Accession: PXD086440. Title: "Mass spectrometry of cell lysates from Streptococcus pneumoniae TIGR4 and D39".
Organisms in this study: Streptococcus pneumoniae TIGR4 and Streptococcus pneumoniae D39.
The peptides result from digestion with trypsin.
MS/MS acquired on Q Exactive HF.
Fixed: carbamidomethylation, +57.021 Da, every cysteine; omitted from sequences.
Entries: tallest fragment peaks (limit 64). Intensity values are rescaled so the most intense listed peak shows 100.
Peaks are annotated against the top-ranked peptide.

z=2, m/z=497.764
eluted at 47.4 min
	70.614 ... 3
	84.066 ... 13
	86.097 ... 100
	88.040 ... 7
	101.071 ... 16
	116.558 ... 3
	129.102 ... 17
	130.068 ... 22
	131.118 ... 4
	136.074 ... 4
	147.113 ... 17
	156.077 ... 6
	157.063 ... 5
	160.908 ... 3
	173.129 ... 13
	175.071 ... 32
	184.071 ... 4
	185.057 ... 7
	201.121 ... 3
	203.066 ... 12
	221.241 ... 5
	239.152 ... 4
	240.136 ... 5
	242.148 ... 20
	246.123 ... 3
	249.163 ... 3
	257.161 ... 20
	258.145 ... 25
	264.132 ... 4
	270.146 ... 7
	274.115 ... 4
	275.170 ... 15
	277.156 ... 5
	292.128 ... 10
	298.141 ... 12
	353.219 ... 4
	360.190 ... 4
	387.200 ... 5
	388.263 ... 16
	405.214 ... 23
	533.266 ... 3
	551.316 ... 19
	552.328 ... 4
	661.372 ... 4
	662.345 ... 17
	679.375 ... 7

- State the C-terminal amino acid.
  Lysine [K].

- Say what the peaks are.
  147.113,y1+ +K
275.170,y2+ +Q
551.316,y4+ +YL
679.375,y5+ +Q
203.066,b2+ +DS
129.102,y1-H2O+
257.161,y2-H2O+
258.145,y2-NH3+
662.345,y5-NH3+
185.057,b2-H2O+
298.141,b3-H2O+
88.040,a1+
175.071,a2+
173.129,internal-SI-CO
201.121,internal-SI
242.148,internal-IQ
264.132,internal-QY-CO
277.156,internal-YL
292.128,internal-QY
405.214,internal-IQY
86.097,immonium L/I
101.071,immonium Q
136.074,immonium Y

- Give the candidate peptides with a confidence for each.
  DSIQYLQK - very high

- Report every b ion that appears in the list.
  b2.

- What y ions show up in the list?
  y1, y2, y4 and y5.

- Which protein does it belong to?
  Aldehyde-alcohol dehydrogenase (adhE, A0A0H2ZM56, Streptococcus pneumoniae), residues 481 to 488.

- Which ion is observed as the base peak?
  For m/z 86.097, the assignment is immonium L/I: the immonium ion of leucine or isoleucine.